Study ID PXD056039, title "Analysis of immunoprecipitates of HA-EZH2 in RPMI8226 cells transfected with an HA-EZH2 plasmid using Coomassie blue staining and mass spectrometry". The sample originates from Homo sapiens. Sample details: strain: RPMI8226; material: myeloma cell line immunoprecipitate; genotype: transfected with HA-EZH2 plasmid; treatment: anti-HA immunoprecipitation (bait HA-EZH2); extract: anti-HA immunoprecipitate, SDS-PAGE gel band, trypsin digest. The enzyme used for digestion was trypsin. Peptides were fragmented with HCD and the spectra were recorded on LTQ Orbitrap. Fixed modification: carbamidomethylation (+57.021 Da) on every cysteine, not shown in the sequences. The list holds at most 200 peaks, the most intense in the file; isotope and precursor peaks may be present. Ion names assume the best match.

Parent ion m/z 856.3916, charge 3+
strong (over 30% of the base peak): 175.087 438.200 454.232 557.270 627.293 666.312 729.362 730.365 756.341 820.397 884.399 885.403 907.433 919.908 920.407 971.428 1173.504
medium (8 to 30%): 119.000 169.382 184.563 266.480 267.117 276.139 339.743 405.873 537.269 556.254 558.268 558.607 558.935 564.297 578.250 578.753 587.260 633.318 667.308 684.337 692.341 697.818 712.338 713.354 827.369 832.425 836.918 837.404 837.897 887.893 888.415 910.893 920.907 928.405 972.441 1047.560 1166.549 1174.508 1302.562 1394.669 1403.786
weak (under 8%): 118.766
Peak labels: 1173.50 y10+; 587.26 y10++; 919.91 y16++; 276.14 b2+ +M(ox)K; 729.36 b6+; 1166.55 b10+; 633.32 b11++ +V; 1394.67 b12+ +E; 578.25 y10-H2O++; 712.34 b6-NH3+; 438.20 PPEN internal; 454.23 PNIE internal; 537.27 PPENV internal; 666.31 PPENVE internal; 578.75 y10-H2O++ isotope; 730.37 b6+ isotope; 920.41 y16++ isotope; 920.91 y16++ 2nd isotope; 1174.51 y10+ isotope
Rank 1: M(ox)KPNIEPPENVEW(diox)SGAEASMFR
Match probability: 15%
Close rivals: M(ox)KPNIEPPENVEWSGAEASM(diox)FR, 15%
Positional isomers that this scan does not fully resolve.
Observed mass: 2566.153 Da